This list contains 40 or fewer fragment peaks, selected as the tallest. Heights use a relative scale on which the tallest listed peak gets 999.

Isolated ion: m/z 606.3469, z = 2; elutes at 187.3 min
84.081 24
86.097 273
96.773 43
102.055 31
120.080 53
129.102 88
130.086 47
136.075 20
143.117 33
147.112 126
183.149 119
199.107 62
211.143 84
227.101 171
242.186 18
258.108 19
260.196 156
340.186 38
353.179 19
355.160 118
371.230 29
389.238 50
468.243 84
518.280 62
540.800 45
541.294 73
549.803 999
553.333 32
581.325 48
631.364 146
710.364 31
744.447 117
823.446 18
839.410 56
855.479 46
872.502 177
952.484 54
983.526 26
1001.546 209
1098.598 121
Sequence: LPEQILEELK (confident, 99%)
Chemical formula: C55H94N12O18 | Mass error: -1.4 ppm | Share of listed intensity explained: 92% | Bond coverage: 9 of 9 | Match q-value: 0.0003 | Neutral mass: 1210.679 Da
Assignments:
immonium K-NH3 84.081
immonium L/I 86.097
immonium E 102.055
y1-H2O+ 129.102
y1-NH3+ 130.086
y1+ 147.112
a2+ 183.149
internal PE-CO 199.107
b2+ 211.143
internal PE 227.101
y2-H2O+ 242.186
internal EQ 258.108
y2+ 260.196
b3+ 340.186
internal PEQ 355.160
y3-H2O+ 371.230
y3+ 389.238
b4+ 468.243
y4+ 518.280
y9-H2O++ 540.800
y9-NH3++ 541.294
y9++ 549.803
a5+ 553.333
b5+ 581.325
y5+ 631.364
internal PEQILE 710.364
y6+ 744.447
b7+ 823.446
y7-NH3+ 855.479
y7+ 872.502
y8+ 1001.546
y9+ 1098.598

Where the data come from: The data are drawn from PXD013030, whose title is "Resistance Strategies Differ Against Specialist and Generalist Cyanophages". Experimental condition: organism: Synechococcus; treatment: cyanophage infection. Digest: trypsin. Fragmentation by HCD; spectra measured on Q Exactive.